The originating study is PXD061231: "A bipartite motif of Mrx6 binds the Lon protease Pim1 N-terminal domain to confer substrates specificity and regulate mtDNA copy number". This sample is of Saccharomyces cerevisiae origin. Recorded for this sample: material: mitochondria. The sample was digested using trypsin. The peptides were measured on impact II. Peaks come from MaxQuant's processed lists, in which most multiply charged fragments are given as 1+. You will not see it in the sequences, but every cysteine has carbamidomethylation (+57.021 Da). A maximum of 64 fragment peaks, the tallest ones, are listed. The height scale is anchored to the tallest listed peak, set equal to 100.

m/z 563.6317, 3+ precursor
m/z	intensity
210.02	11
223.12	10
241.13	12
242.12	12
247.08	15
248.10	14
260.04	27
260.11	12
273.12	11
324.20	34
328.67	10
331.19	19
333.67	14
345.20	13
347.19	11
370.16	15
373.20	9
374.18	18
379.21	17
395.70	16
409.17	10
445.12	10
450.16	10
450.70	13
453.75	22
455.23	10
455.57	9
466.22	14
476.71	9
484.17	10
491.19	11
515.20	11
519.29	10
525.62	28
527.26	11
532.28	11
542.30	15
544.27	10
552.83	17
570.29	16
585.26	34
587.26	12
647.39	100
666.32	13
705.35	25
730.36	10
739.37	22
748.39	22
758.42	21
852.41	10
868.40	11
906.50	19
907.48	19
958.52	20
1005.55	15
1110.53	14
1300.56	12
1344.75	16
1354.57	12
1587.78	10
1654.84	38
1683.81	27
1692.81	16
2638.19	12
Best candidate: NPTGNTVVMQPQFKK
ID confidence: probable, 90%
Mods: none; Molecular formula: C74H121N21O22S; Calculated monoisotopic mass: 1687.8716 Da; Precursor error: +1.0 ppm; Share of listed intensity explained: 31%; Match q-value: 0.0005; Taxon: Saccharomyces cerevisiae; Observed mass: 1687.873 Da; Residues the ladder does not order: P2-T6, M9-Q10, P11-K15
Annotation: 273.12 internal TGN, 324.20 y5^2, 453.75 y7^2, 525.62 y14^3, 552.83 y9^2, 570.29 internal PTGNTV, 585.26 b6, 647.39 y5, 666.32 b7-H2O, 758.42 y6-NH3, 906.50 y7, 1005.55 y8